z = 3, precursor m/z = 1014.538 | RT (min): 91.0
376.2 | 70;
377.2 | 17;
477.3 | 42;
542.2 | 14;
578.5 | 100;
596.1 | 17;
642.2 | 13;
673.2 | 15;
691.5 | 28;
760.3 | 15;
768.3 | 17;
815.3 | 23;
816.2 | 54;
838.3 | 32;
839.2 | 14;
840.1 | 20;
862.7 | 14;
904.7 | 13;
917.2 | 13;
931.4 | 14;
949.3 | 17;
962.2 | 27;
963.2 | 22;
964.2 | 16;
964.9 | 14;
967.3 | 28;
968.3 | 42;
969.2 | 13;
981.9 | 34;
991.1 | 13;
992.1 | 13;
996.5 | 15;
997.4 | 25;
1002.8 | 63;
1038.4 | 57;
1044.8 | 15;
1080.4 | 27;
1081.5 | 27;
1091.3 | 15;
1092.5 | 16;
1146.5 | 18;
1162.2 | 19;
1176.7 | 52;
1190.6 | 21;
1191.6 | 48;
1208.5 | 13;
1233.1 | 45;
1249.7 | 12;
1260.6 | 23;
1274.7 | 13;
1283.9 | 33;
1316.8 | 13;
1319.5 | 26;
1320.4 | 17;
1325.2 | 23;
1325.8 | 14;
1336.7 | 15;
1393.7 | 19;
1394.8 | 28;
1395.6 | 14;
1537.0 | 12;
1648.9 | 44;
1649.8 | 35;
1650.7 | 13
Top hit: [TMT6plex]-EDIDLFEVEDTIGQQLEFLTTK[TMT6plex]
Est. probability: 99%
Molecular formula: C131[13C]8H219N27[15N]2O46 | Calculated monoisotopic mass: 3040.5898 Da | Bond coverage: 14 of 21 | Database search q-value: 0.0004 | Source protein: Interferon-induced protein with tetratricopeptide repeats 5 (IFIT5, Q13325) | Neutral mass: 3040.592 Da | Residues the ladder does not order: E1-L5, F6-E7, V8-E9, D10-T11
Identified fragments: y(1)+ at 376.2; y(2)+ at 477.3; y(3)+ at 578.5; y(4)+ at 691.5; y(5)+ at 838.3; y(7)+ at 1080.4; y(8)+ at 1208.5; y(9)+ at 1336.7; y(10)+ at 1393.7; b(5)+ at 815.3; b(7)+ at 1091.3; b(9)+ at 1319.5; b(11)++ at 768.3; b(12)+ at 1648.9; b(15)++ at 981.9; b(16)++ at 1038.4; b(19)++ at 1233.1; y(8)-NH3+ at 1191.6; y(6)+ or y(15)-H2O++ at 967.3; b(8)+ or y(8)-H2O+ at 1190.6; y(1)+ isotope at 377.2; y(5)+ isotope at 839.2; b(9)+ isotope at 1320.4; b(12)+ isotope at 1649.8

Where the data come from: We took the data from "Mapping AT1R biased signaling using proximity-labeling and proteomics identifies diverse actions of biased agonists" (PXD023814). Sample origin: Homo sapiens. Experimental condition: material: cells (streptavidin-enriched proximity-labeled proteins); genotype: doxycycline-inducible AT1R-APEX overexpression; extract: biotin-streptavidin enrichment; method: TMT multiplexed labeling, Orbitrap. The peptides result from digestion with trypsin. The fragmentation method was CID. MS2 resolution: low (0.5 m/z tolerance).